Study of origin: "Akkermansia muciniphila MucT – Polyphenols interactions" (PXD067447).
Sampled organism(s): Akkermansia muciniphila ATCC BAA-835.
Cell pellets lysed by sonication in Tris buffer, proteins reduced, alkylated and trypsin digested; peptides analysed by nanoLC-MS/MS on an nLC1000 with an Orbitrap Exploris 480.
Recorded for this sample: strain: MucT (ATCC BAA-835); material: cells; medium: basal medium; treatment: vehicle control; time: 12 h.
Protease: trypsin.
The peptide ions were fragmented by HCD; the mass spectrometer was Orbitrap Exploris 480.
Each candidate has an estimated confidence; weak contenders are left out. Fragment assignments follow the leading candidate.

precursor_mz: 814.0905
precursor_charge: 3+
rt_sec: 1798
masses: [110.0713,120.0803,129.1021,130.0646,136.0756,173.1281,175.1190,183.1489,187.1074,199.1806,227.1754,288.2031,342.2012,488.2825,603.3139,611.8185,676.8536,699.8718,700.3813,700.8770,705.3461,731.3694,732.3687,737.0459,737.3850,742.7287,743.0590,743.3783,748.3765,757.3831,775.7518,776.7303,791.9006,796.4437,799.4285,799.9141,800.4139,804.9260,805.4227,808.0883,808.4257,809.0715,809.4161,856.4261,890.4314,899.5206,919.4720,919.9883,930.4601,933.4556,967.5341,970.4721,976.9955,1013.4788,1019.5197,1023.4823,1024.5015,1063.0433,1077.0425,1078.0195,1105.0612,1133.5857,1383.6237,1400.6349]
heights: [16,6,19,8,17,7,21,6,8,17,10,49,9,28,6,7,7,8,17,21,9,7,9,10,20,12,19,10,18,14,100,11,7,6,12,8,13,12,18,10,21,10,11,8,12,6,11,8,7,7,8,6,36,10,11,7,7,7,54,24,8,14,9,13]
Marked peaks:
- y1 +R, 175.1190
- y2 +I, 288.2031
- y4 +AE, 488.2825
- y5 +D, 603.3139
- y8 +GTE, 890.4314
- y16^2+, 930.4601
- y19^3+ +PIR, 742.7287
- y20^3+ +V, 775.7518
- b8, 1024.5015
- b16^2+, 919.4720
- b17^2+ +D, 976.9955
- b19^2+ +AE, 1077.0425
- b20^2+ +I, 1133.5857
- y13-H2O^2+, 699.8718
- y19-NH3^2+, 1105.0612
- a2, 187.1074
- parent-H2O^3+, 808.0883
- parent-NH3^3+, 808.4257
- y19^3+ M+1, 743.0590
Best candidate: DVPIRQEWVGTLRGTEDAEIR - 90%
PTMs: none
Molecular formula: C105H170N32O35
Precursor mass error: -0.4 ppm
Bond coverage: 9 of 20
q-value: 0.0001
Taxon: Akkermansia muciniphila
Observed mass: 2439.250 Da